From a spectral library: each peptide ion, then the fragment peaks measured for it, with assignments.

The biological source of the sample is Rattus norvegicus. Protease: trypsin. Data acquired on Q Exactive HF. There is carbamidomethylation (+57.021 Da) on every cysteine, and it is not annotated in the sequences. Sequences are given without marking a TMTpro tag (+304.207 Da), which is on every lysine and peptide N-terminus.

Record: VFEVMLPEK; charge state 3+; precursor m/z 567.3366
120.081=14 immonium F
136.076=3
169.134=2
179.048=4
199.108=8 internal PE-CO
227.103=4 internal PE
230.170=4
233.180=2
305.215=6 tag ion
376.288=4 a1
388.288=2
404.283=17 b1
451.320=33 y1
468.277=2
546.357=3
551.354=13 b2
562.352=4 y2-H2O
565.364=2
580.363=25 y2
594.324=2
615.349=4
652.400=6 a3
659.405=3 y3-H2O
677.416=100 y3
680.394=82 b3
714.415=3
751.468=9 a4
757.388=3
758.392=5
779.463=91 b4
785.485=3
790.500=5 y4
803.492=1
842.476=2
882.507=4 a5
905.459=3
910.503=42 b5
985.596=4
1023.587=3 b6
1133.690=8
Confidence: very high

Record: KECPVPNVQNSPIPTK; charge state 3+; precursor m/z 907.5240
183.149=3
212.103=5 internal PN
230.170=4
305.215=3 tag ion
311.172=4 internal VPN
439.230=4 internal PNVQ
451.320=12 y1
552.368=6 y2
649.421=100 y3
737.517=6 b1
762.505=5 y4
859.557=25 y5
866.559=7 b2
946.589=9 y6
988.644=3
998.594=5 a3
1026.590=22 b3
1034.579=4
1039.596=4
1060.637=5 y7
1062.572=5
1067.593=8
1123.642=9 b4
1171.668=4 y8-NH3
1188.691=3 y8
1194.716=38 a5
1222.711=88 b5
1405.811=3 a7
1433.806=31 b7
1481.833=4 y11-NH3
1498.857=7 y11
1504.879=6 a8
1532.875=19 b8
1549.900=3
1660.933=11 b9
1774.976=9 b10
1844.993=6 b11-NH3
1862.009=9 b11
2565.446=6
2721.556=4
Confidence: very high

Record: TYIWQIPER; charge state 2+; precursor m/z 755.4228
110.071=13
120.081=5
136.076=3 immonium Y
159.092=6 immonium W
175.119=14 y1
230.170=6
305.215=8 tag ion
323.225=7
384.188=8 y3-NH3
388.288=4
401.215=8 y3
406.262=4 b1
440.283=4
442.273=3
451.320=12
548.374=7
564.404=6
569.326=6 b2
573.299=5
682.410=13 b3
828.436=6 y6
868.489=6 b4
910.472=3
941.521=4 y7
996.548=9 b5
1005.607=3
1104.585=7 y8
1109.636=3 b6
1205.636=3
1265.690=6
1277.666=3
1280.677=5
1309.694=4
1331.680=5
1335.693=10
1348.702=63
1352.715=100
1376.698=4
1380.710=7
1509.840=62 precursor
Confidence: very high

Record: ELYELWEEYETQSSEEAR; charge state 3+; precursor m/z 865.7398
136.076=24 immonium Y
159.092=60 immonium W
175.119=9 y1
246.156=12 y2
259.092=6 internal EE
293.113=7 internal YE
299.103=5
316.129=8 internal WE
375.199=6 y3
434.257=10 b1
508.342=6
547.341=19 b2
591.274=11 y5
678.305=30 y6
789.338=6 y7-NH3
806.364=16 y7
811.451=8 a4
839.447=97 b4
862.531=18
889.397=5 y8-H2O
907.411=40 y8
924.541=7 a5
952.531=100 b5
1018.442=8 y9-H2O
1036.454=29 y9
1110.614=6 a6
1138.607=24 b6
1199.517=30 y10
1207.573=8
1267.654=11 b7
1279.613=19
1310.549=7 y11-H2O
1328.561=21 y11
1396.696=11 b8
1439.592=7 y12-H2O
1457.604=16 y12
2018.110=7
2128.196=21
2155.173=5
2806.499=10
Confidence: very high

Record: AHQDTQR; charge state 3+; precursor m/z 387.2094
110.071=100 immonium H
114.293=9
116.445=9
125.909=9
175.118=22 y1
182.068=9
214.989=13
223.082=26
225.043=28
227.039=15
227.343=23
248.971=11
257.159=11 b2^2+
265.672=11
292.922=11
294.901=41
312.910=44
328.990=11
332.940=10
348.256=11 a1
368.999=19
376.251=44 b1
404.226=25 y3
404.962=14
485.314=12 a2
513.312=12 b2
519.252=24 y4
553.226=10
647.310=29 y5
705.414=11
879.469=9
908.235=9
1162.601=13
1177.247=10
Confidence: very high